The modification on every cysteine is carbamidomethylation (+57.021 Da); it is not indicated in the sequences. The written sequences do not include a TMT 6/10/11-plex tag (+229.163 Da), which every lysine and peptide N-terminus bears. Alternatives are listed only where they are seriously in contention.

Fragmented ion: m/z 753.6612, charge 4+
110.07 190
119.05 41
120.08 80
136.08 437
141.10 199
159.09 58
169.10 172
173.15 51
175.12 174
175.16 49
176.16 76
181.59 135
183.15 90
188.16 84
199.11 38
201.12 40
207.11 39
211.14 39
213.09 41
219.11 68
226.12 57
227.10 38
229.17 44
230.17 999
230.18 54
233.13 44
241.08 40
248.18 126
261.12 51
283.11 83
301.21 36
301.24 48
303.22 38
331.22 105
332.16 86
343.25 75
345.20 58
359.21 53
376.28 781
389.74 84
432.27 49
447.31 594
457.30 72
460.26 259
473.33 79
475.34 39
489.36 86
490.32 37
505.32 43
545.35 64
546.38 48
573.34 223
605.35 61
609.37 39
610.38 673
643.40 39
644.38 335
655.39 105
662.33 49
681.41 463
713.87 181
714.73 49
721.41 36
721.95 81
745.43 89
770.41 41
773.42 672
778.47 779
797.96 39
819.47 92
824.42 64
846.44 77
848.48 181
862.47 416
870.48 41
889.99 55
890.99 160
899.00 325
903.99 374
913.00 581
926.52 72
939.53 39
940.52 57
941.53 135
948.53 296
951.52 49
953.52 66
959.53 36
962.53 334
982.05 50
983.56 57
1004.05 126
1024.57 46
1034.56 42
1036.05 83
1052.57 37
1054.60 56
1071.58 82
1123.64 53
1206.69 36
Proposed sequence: TELAEPIAVRPTSETVM[+15.9949]YPAYAK
Confidence in the match: 99%
Other possibilities: none
Modified residues: oxidation on M17; Precursor mass error: +2.2 ppm; Observed mass: 3010.616 Da; Order taken from the database: V9-R10, P11-S13
Assigned peaks: 136.08: imm. Y | 141.10: internal-PA-CO | 169.10: internal-PA | 183.15: internal-PI-CO | 199.11: internal-PT | 201.12: internal-TV | 211.14: internal-PI | 227.10: internal-EP | 230.17: whole tag | 233.13: internal-YP-CO | 261.12: internal-YP | 303.22: a1 | 331.22: b1 | 332.16: internal-YPA | 376.28: y1 | 389.74: y5^2 | 432.27: a2 | 447.31: y2 | 460.26: b2 | 545.35: a3 | 573.34: b3 | 610.38: y3 | 644.38: b4 | 655.39: b10^2 | 681.41: y4 | 714.73: y17^3 | 745.43: b12-H2O^2 | 773.42: b5 | 778.47: y5 | 797.96: b13^2 | 862.47: b14^2 | 870.48: b6 | 903.99: b15-H2O^2 | 913.00: b15^2 | 941.53: y6 | 953.52: b16-H2O^2 | 962.53: b16^2 | 983.56: b7 | 1024.57: y7-CH4SO | 1036.05: b17^2 | 1054.60: b8 | 1071.58: y17^2

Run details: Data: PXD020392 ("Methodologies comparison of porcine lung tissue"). The sample was prepared from Sus scrofa domesticus. The sample: material: lung tissue; tmt mix: control and hydrogen sulfide inhalation lung samples; fraction: fraction 4. Proteins were subjected to digestion with trypsin. The peptide ions were fragmented by HCD; the mass spectrometer was Orbitrap Fusion Lumos.